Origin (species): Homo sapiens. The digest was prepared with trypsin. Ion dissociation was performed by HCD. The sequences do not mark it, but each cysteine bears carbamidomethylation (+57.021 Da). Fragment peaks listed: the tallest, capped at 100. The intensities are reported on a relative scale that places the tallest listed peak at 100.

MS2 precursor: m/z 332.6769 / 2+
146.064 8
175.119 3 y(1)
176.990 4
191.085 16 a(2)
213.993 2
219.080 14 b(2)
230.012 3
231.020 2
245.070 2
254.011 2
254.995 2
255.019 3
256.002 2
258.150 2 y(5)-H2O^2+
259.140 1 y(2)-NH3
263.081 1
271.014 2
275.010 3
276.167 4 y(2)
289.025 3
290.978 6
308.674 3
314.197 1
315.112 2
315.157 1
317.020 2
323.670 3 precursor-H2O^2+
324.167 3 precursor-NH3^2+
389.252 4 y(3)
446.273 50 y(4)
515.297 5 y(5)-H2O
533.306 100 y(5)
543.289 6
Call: MSGLTR [confident]
Elemental formula: C26H49N9O9S
Calculated monoisotopic mass: 663.3374 Da
Precursor mass error: +2.8 ppm
Explained intensity: 78%
Bonds covered: 5 of 5
Measured neutral mass: 663.339 Da
Order taken from the database: none